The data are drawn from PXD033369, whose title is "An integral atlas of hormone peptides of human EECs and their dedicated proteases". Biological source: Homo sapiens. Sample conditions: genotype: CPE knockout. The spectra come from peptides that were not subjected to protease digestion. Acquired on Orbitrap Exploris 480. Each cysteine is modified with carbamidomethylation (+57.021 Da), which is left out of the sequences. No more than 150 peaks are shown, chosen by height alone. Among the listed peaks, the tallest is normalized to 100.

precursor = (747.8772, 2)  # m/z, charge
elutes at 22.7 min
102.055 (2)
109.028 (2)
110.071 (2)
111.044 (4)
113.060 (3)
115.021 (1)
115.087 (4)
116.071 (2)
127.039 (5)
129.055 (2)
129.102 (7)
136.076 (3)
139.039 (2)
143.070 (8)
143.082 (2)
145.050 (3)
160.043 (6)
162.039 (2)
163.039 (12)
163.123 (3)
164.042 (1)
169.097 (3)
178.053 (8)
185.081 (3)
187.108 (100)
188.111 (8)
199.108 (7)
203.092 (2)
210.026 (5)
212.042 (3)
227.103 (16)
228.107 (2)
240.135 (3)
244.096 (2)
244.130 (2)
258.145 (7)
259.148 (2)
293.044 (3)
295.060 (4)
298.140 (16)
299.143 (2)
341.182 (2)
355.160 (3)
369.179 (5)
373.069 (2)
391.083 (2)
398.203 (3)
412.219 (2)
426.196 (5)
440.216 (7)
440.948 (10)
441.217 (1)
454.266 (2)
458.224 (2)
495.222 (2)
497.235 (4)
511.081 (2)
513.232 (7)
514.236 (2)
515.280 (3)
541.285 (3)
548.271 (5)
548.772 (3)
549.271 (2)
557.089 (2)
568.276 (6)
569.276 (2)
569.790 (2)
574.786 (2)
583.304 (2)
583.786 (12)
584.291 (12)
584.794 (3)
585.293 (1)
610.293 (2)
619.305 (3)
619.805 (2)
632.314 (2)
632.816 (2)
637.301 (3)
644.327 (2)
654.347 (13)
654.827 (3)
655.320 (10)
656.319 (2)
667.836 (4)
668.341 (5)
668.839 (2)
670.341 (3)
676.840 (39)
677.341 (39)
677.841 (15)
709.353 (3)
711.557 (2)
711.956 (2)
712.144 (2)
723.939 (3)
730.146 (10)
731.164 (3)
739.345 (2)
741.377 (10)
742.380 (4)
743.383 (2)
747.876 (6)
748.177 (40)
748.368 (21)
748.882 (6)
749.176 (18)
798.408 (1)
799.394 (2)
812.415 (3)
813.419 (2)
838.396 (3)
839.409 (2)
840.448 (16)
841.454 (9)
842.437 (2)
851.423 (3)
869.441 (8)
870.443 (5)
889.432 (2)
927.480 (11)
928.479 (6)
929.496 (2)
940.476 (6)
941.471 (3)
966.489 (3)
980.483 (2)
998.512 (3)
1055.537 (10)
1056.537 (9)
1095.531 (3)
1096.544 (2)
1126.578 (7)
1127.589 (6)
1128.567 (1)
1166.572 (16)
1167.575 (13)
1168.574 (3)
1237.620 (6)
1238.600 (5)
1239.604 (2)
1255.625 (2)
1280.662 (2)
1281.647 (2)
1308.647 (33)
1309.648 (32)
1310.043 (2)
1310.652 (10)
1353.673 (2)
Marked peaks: 187.108 is y(2); 258.145 is y(3); 515.280 is y(5); 644.327 is y(6); 840.448 is y(8); 927.480 is y(9); 998.512 is y(10); 1055.537 is y(11); 1126.578 is y(12); 1255.625 is y(13); 676.840 is y(14)^2; 143.082 is b(2); 240.135 is b(3); 369.179 is b(4); 440.216 is b(5); 497.235 is b(6); 568.276 is b(7); 851.423 is b(10); 980.483 is b(11); 1237.620 is b(13); 619.305 is b(13)^2; 1308.647 is b(14); 654.827 is b(14)^2; 169.097 is y(2)-H2O; 412.219 is y(8)-NH3^2; 1238.600 is y(13)-NH3; 667.836 is y(14)-H2O^2; 637.301 is b(8)-H2O; 610.293 is b(13)-H2O^2; 115.087 is a(2); 341.182 is a(4); 747.876 is prec^2; 199.108 is int(PE-CO); 227.103 is int(PE); 298.140 is int(APE); 355.160 is int(PEAG); 426.196 is int(PEAGA); 454.266 is int(PVEK); 458.224 is int(EKEA); 513.232 is int(PEAGAS); 654.347 is int(PVEKEA); 102.055 is E immonium; 188.111 is y(2) 13C; 228.107 is int(PE) 13C; 259.148 is y(3) 13C; 299.143 is int(APE) 13C; 441.217 is b(5) 13C; 514.236 is int(PEAGAS) 13C; 569.276 is b(7) 13C; 619.805 is b(13)^2 13C; 668.341 is y(14)-H2O^2 13C; 668.839 is y(14)-H2O^2 13C2; 677.341 is y(14)^2 13C; 677.841 is y(14)^2 13C2; 841.454 is y(8) 13C; 928.479 is y(9) 13C; 1056.537 is y(11) 13C; 1127.589 is y(12) 13C; 1239.604 is y(13)-NH3 13C; 1309.648 is b(14) 13C; 1310.652 is b(14) 13C2
Likeliest peptide: AAPEAGASPVEKEAPA (prob. 0.99)
Modifications: none
Elemental formula: C64H103N17O24
Bond coverage: 11 of 15
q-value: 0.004
Protein match: Myristoylated alanine-rich C-kinase substrate (MARCKS, P29966)
Measured neutral mass: 1493.740 Da